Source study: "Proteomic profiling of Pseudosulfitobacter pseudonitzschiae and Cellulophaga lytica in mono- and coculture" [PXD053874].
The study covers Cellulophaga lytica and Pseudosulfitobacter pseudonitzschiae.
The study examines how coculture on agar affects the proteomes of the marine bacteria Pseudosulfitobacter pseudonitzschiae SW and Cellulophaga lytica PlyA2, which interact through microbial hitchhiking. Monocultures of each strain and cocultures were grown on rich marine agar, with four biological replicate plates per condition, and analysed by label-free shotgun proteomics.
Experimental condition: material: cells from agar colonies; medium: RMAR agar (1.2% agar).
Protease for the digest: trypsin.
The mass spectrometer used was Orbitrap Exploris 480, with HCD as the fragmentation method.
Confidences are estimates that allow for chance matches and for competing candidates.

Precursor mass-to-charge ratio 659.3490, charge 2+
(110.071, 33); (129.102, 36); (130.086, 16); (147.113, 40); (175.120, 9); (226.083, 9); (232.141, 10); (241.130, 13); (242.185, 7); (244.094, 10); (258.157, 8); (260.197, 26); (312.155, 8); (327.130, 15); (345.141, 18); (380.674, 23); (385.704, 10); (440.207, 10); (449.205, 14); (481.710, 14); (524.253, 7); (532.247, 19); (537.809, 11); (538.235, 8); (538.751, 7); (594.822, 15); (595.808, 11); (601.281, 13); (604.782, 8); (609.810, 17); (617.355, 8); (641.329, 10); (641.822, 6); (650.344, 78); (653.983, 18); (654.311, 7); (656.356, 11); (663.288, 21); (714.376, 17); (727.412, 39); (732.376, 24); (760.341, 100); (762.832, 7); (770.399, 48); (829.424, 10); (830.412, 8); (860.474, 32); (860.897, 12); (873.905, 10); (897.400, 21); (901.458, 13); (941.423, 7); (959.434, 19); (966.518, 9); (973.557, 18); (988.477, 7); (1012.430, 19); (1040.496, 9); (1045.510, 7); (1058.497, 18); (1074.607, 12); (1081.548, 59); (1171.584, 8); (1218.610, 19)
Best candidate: ENTLKDEEVIK - confident
PTMs: none
Mass error: +0.8 ppm
Intensity explained: 38%
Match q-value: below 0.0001
Source protein: 2,3-bisphosphoglycerate-independent phosphoglycerate mutase (gpmI, F0RAR1)
Location: 87-97
Protein's organism: Cellulophaga lytica
Neutral mass: 1316.683 Da
Order taken from the database: none
Peak identities:
129.102  y1-H2O
130.086  y1-NH3
147.113  y1
226.083  b2-H2O
242.185  y2-H2O
244.094  b2
260.197  y2
327.130  b3-H2O
345.141  b3
537.809  y9^2+
594.822  y10^2+
617.355  y5
650.344  prec-H2O^2+
732.376  y6
860.474  y7
941.423  b8-H2O
959.434  b8
973.557  y8
1040.496  b9-H2O
1058.497  b9
1074.607  y9
1171.584  b10
Likely co-fragmented peptide: TRPVAMNPVDHPMGGGEGR [z=3] - y1 175.120, y2 232.141, b2 258.157, y6 532.247, b6 656.356, y7 663.288, y8 760.341, b7 770.399, y9 897.400, b9 966.518, y10 1012.430, b10 1081.548, b11 1218.610